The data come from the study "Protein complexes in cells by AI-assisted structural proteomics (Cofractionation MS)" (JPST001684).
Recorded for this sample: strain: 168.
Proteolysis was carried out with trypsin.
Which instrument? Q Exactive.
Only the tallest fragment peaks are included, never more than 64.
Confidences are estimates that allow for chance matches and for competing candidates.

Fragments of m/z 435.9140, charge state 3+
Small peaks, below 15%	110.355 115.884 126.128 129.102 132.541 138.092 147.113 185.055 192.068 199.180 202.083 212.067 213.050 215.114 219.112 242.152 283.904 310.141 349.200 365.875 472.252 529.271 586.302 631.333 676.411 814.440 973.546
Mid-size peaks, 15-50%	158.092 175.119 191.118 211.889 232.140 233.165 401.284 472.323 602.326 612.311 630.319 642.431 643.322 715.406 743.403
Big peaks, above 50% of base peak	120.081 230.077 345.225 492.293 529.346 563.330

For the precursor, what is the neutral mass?
Mass (neutral) 1304.720 Da, computed as (m/z − 1.00728) × 3.

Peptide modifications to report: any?
No reportable modification.

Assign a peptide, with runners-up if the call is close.
RLSDGTLAFIGR
How sure: high

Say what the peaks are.
- y5, 563.330
- y4, 492.293
- F immonium, 120.081
- y3, 345.225
- b6-H2O, 612.311
- y1, 175.119
- b6, 630.319
- y2, 232.140
- b7, 743.403
- internal AF-CO, 191.118
- a7, 715.406
- a6, 602.326
- y1-NH3, 158.092
- b4, 472.252
- y6, 676.411
- b8, 814.440
- y2-NH3, 215.114
- b5, 529.271
- internal AF, 219.112